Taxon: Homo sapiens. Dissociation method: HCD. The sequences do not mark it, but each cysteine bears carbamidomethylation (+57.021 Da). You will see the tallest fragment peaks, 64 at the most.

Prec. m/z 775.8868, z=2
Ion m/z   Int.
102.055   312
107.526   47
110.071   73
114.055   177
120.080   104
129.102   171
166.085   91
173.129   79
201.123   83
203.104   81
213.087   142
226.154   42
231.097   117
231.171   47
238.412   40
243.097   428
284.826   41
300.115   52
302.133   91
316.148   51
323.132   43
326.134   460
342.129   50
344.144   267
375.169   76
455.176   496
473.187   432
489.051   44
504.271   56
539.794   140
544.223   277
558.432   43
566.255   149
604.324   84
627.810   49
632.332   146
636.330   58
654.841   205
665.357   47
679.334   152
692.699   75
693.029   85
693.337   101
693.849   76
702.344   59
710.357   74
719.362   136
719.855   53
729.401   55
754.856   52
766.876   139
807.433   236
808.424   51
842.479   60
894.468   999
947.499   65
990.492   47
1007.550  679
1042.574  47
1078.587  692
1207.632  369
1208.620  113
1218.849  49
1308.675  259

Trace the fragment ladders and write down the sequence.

Given a precursor m/z of 775.8868 and a charge of 2+, the neutral mass equals 1549.759 Da.

y-ion ladder, read starting at the C-terminus, from H2O plus a proton (19.018):
y1 166.085: +147.067 = F
y 566.255: +400.170 = an unresolved gap
y 679.334: +113.079 = L/I
y 807.433: +128.099 = K
y 894.468: +87.035 = S
y 1007.550: +113.082 = L/I
y 1078.587: +71.037 = A
y 1207.632: +129.045 = E
y 1308.675: +101.043 = T
MH+ - last y ion: 242.09 = possibly N + Q

b series, N-terminal residue first, counted from a proton (1.007):
b1 114.055: +113.048 = A with the terminal +42.01
b2 243.097: +129.042 = E
b3 344.144: +101.047 = T
b4 473.187: +129.043 = E
b5 544.223: +71.036 = A

Partial sequence: (ac)-AETEALSKL(400.170 Da)F. L = Leu or Ile.

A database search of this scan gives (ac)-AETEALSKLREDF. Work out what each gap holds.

- RED: calculated 400.171, observed 400.170
Peptide mass: 1549.762 Da (calculated).

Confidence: 0.99
Ions assigned: y1 +F = 166.085, y4 +RED = 566.255, y5 +L = 679.334, y6 +K = 807.433, y7 +S = 894.468, y8 +L = 1007.550, y9 +A = 1078.587, y9^2+ = 539.794, y10 +E = 1207.632, y10^2+ = 604.324, y11 +T = 1308.675, y11^2+ = 654.841, y12^2+ +E = 719.362, b1 +(ac)-A = 114.055, b2 +E = 243.097, b3 +T = 344.144, b4 +E = 473.187, b5 +A = 544.223, y12-H2O^2+ = 710.357, b3-H2O = 326.134, b4-H2O = 455.176, a3 = 316.148, prec-H2O^2+ = 766.876, internal-LS-CO = 173.129, internal-LS = 201.123, internal-ET-CO = 203.104, internal-ET-H2O = 213.087, internal-ET = 231.097, internal-TEA = 302.133, E immonium = 102.055, F immonium = 120.080